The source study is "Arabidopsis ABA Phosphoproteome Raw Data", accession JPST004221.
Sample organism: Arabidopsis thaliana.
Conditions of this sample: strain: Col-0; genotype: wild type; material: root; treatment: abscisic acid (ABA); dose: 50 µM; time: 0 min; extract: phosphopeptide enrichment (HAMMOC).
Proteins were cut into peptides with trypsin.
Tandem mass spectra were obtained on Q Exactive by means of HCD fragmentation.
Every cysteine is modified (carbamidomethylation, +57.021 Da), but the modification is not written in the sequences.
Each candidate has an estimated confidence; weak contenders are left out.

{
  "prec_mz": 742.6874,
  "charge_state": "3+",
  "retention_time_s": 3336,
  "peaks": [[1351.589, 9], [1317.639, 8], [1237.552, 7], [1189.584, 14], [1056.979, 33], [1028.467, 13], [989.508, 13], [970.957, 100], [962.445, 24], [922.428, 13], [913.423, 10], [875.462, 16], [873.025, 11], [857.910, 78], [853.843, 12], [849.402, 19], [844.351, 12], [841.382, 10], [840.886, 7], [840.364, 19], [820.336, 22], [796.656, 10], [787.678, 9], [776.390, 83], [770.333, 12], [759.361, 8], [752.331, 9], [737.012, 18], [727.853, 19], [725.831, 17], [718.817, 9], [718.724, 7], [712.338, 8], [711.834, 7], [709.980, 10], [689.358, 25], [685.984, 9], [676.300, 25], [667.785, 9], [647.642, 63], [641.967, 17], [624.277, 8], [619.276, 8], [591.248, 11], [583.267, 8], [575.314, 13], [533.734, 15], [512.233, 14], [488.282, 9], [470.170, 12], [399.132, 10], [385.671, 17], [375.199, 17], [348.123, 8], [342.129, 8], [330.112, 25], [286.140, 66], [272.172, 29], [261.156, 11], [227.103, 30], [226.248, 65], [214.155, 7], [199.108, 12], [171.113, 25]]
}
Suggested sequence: LGDPEPYHQAENVSNSLNNK
Chance of being right: 0.99
Runners-up: none
Modifications: none | Elemental formula: C94H144N28O35 | Mass error: +2.5 ppm | Bonds covered: 16 of 19 | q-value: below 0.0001 | Residues the ladder does not order: P6-Y7, A10-E11, N19-K20
Labelled peaks: 970.957: y17 2+; 776.390: y7; 857.910: y15 2+; 286.140: b3; 647.642: y17 3+; 1056.979: y19 2+; 227.103: PE internal; 689.358: y6; 676.300: b12 2+; 171.113: b2; 962.445: y17-NH3 2+; 727.853: y13 2+; 849.402: y15-NH3 2+; 737.012: p-NH3 3+; 375.199: y3; 725.831: b13 2+; 875.462: y8; 512.233: b5; 1189.584: y11; 989.508: y9; 1028.467: y18 2+; 575.314: y5; 922.428: y16 2+; 199.108: PE-CO internal; 261.156: y2; 913.423: y16-H2O 2+; 667.785: b12-NH3 2+; 1351.589: b12; 488.282: y4; 752.331: PEPYHQ internal; 685.984: y18 3+; 759.361: y7-NH3; 342.129: DPE internal; 624.277: PEPYH internal; 1317.639: y12; 619.276: b11 2+; 1237.552: b11